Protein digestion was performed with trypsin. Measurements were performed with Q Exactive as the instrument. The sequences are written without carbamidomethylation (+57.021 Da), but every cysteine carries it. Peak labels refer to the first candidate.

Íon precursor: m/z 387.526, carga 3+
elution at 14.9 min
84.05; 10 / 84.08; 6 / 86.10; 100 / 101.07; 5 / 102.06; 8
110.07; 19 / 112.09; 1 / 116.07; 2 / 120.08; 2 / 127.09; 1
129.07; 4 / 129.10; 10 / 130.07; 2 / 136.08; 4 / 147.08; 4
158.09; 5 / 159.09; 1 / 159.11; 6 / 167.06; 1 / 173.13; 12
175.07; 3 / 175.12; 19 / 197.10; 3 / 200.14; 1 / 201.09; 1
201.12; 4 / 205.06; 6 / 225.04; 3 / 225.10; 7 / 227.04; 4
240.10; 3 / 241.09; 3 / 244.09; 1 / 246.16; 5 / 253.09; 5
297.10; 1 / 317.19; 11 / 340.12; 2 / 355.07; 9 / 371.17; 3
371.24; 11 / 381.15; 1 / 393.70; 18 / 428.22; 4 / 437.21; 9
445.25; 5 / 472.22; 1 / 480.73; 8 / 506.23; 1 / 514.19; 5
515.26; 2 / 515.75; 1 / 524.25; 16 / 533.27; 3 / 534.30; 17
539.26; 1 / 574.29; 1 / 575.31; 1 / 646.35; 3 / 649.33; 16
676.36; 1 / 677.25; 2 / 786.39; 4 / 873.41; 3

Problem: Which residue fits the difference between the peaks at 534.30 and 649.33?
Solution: With a residue mass of 115.03, aspartate (D) matches the gap of 115.03.

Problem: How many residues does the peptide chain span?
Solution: 10 residues.

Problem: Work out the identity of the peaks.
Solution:
- y1, 175.12
- y3, 371.24
- y4, 534.30
- y5, 649.33
- y6, 786.39
- y6++, 393.70
- y7++, 437.21
- y8++, 480.73
- y9++, 524.25
- b2, 201.12
- y1-NH3, 158.09
- y8-NH3++, 472.22
- a2, 173.13
- int SS-CO, 147.08
- int SS, 175.07
- int SH-CO, 197.10
- int SH, 225.10
- int HD, 253.09
- int SHD, 340.12
- imm L/I, 86.10
- imm H, 110.07
- imm R-NH3, 112.09
- imm Y, 136.08

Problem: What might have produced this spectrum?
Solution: ISSSHDYPVR (0.99)

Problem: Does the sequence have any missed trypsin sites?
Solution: Missed sites: 0.